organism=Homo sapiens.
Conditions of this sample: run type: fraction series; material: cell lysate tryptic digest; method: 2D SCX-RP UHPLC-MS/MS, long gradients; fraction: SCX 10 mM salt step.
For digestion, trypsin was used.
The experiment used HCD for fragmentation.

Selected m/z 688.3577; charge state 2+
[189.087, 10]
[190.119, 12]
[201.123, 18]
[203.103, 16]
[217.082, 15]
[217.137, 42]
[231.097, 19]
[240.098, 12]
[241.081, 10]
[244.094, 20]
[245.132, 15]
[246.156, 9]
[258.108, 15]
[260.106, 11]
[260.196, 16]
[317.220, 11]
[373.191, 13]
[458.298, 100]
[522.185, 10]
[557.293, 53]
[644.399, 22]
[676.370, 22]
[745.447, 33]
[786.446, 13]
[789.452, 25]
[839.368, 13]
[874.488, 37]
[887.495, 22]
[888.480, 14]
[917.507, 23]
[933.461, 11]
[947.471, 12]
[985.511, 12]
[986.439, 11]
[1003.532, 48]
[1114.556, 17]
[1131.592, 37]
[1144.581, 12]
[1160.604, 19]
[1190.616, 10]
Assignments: 260.196 y2; 458.298 y4; 644.399 y6; 745.447 y7; 874.488 y8; 1003.532 y9; 1131.592 y10; 245.132 b2; 373.191 b3; 985.511 y9-H2O; 1114.556 y10-NH3; 557.293 y10-H2O(2+); 217.137 a2; 189.087 int. TS; 203.103 int. ET-CO; 231.097 int. ET; 258.108 int. QQ[Deamidated]; 260.106 int. MQ
ID: IMQQ[Deamidated]ETSVPTLK (99%)
Modified residues: deamidation on Q4
Molecular formula: C59H102N14O21S
Explained intensity: 61%
Protein match: FMR1-interacting protein NUFIP2 (NUFIP2, Q7Z417)
Measured neutral mass: 1374.701 Da